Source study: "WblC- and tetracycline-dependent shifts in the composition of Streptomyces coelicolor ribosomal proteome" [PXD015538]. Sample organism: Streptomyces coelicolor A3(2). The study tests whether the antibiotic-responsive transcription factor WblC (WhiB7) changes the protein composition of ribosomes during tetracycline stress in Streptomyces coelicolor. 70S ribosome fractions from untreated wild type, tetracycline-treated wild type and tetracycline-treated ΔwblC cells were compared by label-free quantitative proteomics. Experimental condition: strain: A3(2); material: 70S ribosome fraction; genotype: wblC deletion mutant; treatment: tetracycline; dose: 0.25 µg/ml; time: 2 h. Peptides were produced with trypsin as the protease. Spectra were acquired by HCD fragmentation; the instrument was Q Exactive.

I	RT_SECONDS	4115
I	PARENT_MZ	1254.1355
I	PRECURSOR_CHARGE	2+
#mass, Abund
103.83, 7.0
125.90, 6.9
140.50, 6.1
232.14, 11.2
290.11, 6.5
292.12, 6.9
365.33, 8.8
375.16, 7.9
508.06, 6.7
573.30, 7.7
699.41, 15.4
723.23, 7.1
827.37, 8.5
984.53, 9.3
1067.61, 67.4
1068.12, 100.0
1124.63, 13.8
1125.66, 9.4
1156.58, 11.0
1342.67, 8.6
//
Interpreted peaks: 699.41 y6, 1156.58 y11, 984.53 y9, 1342.67 y13
Possible sequences:
- VQAGYVYVDGLSVGDVGEPALKDR - 60%
Precursor neutral mass: 2506.256 Da